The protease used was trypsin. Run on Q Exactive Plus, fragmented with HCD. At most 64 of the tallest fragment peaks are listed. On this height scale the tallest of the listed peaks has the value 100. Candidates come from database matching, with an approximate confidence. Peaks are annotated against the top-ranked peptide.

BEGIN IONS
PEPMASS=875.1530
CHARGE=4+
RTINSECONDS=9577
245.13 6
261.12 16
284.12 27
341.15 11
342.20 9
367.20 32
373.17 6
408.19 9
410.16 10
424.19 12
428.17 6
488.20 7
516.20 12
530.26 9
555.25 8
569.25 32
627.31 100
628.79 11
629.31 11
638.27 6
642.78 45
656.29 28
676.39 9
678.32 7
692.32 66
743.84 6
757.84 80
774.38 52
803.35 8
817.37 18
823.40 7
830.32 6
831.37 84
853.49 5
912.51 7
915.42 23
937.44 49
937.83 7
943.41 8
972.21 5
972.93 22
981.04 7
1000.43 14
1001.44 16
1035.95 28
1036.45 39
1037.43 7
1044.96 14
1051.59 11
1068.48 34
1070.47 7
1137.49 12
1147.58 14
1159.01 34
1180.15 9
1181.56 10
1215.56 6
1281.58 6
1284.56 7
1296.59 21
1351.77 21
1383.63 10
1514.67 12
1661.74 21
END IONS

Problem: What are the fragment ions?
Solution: y3 +YGK (367.20), y4 +Y (530.26), y5 +P (627.31), y6 +F (774.38), y7 +Y (937.44), y8 +M (1068.48), y9 +L (1181.56), y10 +D (1296.59), b4 (516.20), b7 +AEN (830.32), b8 +L (943.41), b9 +G (1000.43), b10 +H (1137.49), b10(2+) (569.25), b11 +F (1284.56), b11(2+) (642.78), b12 +V (1383.63), b12(2+) (692.32), b13 +M (1514.67), b13(2+) (757.84), b14 +F (1661.74), b14(2+) (831.37), b16(2+) +PA (915.42), b17(2+) +N(+0.98) (972.93), b18(2+) +G (1001.44), b19(2+) +S (1044.96), b21(2+) +ID (1159.01), b22(2+) +L (1215.56), b19-H2O(2+) (1035.95), b19-NH3(2+) (1036.45), internal FP (245.13), internal PY (261.12), internal PAN(+0.98) (284.12), internal PAN(+0.98)G (341.15), internal IDL (342.20), internal N(+0.98)GSI (373.17), internal YFP (408.19), internal PYY (424.19), internal PAN(+0.98)GS (428.17)

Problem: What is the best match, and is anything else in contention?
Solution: RDEDAENLGHFVMFPAN(+0.98)GSIDLMYFPYYGK, confident, 98%

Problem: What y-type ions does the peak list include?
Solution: y3, y4, y5, y6, y7, y8, y9 and y10.